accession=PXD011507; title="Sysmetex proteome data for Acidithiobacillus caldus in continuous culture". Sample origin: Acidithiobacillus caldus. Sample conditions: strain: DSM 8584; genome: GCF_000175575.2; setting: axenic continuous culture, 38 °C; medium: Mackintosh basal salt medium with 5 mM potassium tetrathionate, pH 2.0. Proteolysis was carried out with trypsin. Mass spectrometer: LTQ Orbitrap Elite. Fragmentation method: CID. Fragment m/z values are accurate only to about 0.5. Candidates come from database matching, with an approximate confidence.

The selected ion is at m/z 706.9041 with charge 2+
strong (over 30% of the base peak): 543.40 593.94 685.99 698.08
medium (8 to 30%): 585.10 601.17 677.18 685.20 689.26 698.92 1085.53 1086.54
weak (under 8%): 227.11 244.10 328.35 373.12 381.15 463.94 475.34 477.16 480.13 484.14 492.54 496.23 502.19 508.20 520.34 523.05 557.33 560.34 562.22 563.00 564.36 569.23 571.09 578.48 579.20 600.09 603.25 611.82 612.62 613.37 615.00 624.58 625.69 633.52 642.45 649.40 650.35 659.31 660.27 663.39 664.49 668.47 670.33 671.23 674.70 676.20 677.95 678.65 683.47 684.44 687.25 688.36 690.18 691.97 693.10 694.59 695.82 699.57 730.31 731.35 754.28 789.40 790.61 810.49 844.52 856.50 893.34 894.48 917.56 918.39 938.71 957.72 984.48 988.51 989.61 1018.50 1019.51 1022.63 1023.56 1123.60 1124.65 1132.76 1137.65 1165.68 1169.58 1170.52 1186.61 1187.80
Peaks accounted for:
b3: 328.35
y4: 475.34
b5: 496.23
y9^2: 543.40
y10-H2O^2: 585.10
y10^2: 593.94
y5: 603.25
parent-H2O^2: 698.08
y6: 789.40
b7: 810.49
y7: 917.56
y7 iso1: 918.39
y8: 988.51
y8 iso1: 989.61
y9: 1085.53
y9 iso1: 1086.54
b10: 1165.68
y10-NH3: 1169.58
y10-NH3 iso1: 1170.52
y10: 1186.61
y10 iso1: 1187.80
Top candidate: LLTPAQWQQVTK
Conf.: very high, 99%
Other possibilities: nothing close
Mods: none
Chemical formula: C65H105N17O18
Theoretical neutral mass: 1411.7823 Da
Explained intensity: 52%
Cleavages seen: 8 of 11
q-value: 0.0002
Precursor neutral mass: 1411.794 Da